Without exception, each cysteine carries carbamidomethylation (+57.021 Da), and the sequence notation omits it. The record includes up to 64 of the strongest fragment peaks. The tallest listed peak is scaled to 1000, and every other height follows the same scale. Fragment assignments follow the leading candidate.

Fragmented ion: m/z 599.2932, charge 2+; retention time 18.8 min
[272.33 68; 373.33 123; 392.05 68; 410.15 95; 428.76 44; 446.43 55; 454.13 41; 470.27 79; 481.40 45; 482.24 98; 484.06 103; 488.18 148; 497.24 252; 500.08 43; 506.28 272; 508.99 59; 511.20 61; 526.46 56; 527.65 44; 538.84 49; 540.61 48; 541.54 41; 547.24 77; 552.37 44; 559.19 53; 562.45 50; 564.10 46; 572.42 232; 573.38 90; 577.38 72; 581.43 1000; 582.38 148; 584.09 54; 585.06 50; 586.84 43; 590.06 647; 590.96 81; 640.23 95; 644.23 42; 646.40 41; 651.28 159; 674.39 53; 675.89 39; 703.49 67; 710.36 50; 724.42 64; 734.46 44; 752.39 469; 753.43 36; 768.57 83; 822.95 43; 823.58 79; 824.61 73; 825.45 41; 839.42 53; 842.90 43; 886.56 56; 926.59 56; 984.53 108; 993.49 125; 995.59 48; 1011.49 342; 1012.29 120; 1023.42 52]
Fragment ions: y2 (272.33); y3 (373.33); y4 (488.18); y5 (651.28); y6 (752.39); y9 (1011.49); y9^2 (506.28); b6 (547.24); b7 (710.36); b10 (1023.42); y4-H2O (470.27); y9-H2O (993.49); y9-H2O^2 (497.24); p-H2O^2 (590.06); y6+i (753.43); y9+i (1012.29)
Best hit: SVSTATYDTPR - confident
Modified residues: none | Elemental formula: C50H80N14O20 | Precursor mass error: +3.8 ppm | Share of listed intensity explained: 43% | Backbone bonds with an ion: 7 of 10 | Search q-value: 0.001 | Species: Trypanosoma brucei | Stretches of unproven order: S1-V2, S3-A5

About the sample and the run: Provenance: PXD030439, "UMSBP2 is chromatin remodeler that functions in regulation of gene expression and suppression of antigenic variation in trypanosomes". The sample was taken from Trypanosoma brucei. Conditions of this sample: material: cell lysate; treatment: affinity pull-down with TbUMSBP2 bait; extract: high-salt eluate, SDS-PAGE gel band, tryptic digest. Enzyme: trypsin. MS/MS on LTQ Orbitrap, fragmentation by CID. Fragments were measured at unit resolution, so match them within 0.5 m/z.